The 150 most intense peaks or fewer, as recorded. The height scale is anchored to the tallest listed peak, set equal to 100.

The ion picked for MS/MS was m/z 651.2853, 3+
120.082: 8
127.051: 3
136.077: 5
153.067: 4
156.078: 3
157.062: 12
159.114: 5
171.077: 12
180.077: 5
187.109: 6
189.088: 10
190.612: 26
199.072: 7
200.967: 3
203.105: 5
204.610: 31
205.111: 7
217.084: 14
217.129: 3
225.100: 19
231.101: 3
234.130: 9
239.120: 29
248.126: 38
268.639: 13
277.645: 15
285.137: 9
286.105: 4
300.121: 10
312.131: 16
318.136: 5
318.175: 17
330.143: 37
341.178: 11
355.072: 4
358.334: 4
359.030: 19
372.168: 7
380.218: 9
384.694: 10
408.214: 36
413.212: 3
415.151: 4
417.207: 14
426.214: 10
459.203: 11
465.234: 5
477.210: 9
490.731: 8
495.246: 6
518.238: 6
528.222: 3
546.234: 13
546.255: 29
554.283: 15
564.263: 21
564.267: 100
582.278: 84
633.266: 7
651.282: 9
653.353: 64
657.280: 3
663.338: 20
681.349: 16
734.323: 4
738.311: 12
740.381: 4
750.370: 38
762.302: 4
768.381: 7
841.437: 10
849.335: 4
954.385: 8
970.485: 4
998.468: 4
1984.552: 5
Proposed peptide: RGGHSSVSTESESSSFHSS
Reliability: 0.99
Modified residues: none; Elemental formula: C77H118N26O34; Matched intensity: 65%; Bond coverage: 9 of 18; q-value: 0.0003; Protein's organism: Homo sapiens; Neutral mass: 1950.834 Da
Fragment assignments: 120.08 -> immonium F; 159.11 -> int(SV-CO); 171.08 -> int(ST-H2O); 187.11 -> int(SV); 189.09 -> int(ST); 199.07 -> int(ES-H2O); 203.11 -> int(TE-CO); 204.61 -> b(4) 2+; 205.11 -> b(4) 2+ isotope; 217.08 -> int(ES); 225.10 -> int(HS); 231.10 -> int(TE); 239.12 -> b(5)-H2O 2+; 248.13 -> b(5) 2+; 285.14 -> int(FH); 312.13 -> y(3)-H2O; 330.14 -> y(3); 341.18 -> b(7) 2+; 372.17 -> int(SFH); 380.22 -> a(4); 384.69 -> b(8) 2+; 408.21 -> b(4); 426.21 -> b(9)-H2O 2+; 459.20 -> y(4)-H2O; 477.21 -> y(4); 490.73 -> b(10)-H2O 2+; 495.25 -> b(5); 546.23 -> y(5)-H2O; 554.28 -> a(6); 564.26 -> b(6)-H2O; 582.28 -> b(6); 633.27 -> y(6)-H2O; 653.35 -> a(7); 663.34 -> b(7)-H2O; 681.35 -> b(7); 738.31 -> y(7); 740.38 -> a(8); 750.37 -> b(8)-H2O; 768.38 -> b(8); 849.34 -> y(8)-H2O; 954.39 -> y(9); 998.47 -> b(10)

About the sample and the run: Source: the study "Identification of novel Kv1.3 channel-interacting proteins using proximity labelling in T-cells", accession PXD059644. Material from Homo sapiens was analysed. Cells labelled with 200 µM biotin for 1 h, lysed in 8 M urea; streptavidin affinity purification or bulk lysate; trypsin/LysC digestion, HLB desalting; Evosep LC (30 samples/day), Q Exactive Plus, label-free DDA. The digesting enzyme was trypsin. Multiply charged fragments may be listed at their singly charged m/z, since the data were charge-deconvoluted.